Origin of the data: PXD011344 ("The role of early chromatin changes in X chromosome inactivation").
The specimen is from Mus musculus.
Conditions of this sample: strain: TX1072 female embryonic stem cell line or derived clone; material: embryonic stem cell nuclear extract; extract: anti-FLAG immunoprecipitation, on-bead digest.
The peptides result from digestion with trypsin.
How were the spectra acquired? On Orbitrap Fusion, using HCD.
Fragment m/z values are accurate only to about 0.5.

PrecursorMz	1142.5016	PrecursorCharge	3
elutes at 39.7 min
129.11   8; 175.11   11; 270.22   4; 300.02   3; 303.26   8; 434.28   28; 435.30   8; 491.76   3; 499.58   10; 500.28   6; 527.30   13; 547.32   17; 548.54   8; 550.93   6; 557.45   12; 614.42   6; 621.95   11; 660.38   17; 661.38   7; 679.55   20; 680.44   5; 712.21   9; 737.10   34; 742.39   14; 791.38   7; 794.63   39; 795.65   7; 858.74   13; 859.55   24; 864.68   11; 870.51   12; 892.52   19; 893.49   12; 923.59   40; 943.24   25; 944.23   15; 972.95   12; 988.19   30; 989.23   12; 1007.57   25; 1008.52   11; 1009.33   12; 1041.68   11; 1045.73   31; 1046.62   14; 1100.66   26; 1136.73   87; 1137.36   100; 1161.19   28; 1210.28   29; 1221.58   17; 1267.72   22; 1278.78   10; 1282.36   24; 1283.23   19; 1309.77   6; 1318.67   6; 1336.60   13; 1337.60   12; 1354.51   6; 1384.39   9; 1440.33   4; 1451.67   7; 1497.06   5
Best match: RLQESKQKDEDDDEEEDDDVDTMLIMQR
Est. probability: 99%
Mods: none
Formula: C136H221N39O60S2
Mass error: -1.5 ppm
Share of listed intensity explained: 62%
Bonds covered: 24 of 27
Precursor neutral mass: 3424.483 Da
Marked peaks:
129.11	a1
175.11	y1
270.22	b2
303.26	y2
434.28	y3
435.30	y3 iso1
500.28	b8(2+)
527.30	b4
547.32	y4
557.45	b9(2+)
614.42	b5
621.95	b10(2+)
660.38	y5
661.38	y5 iso1
679.55	b11(2+)
737.10	b12(2+)
742.39	b6
791.38	y6
794.63	b13(2+)
858.74	b14(2+)
870.51	b7
892.52	y7
893.49	y7 iso1
923.59	b15(2+)
988.19	b16(2+)
1007.57	y8
1008.52	y8 iso1
1045.73	b17(2+)
1136.73	precursor-18(3+)
1210.28	b20(2+)
1221.58	y10
1267.72	b21(2+)
1278.78	y21(2+)
1318.67	y11-18
1336.60	y11
1337.60	y11 iso1
1440.33	b24(2+)
1451.67	y12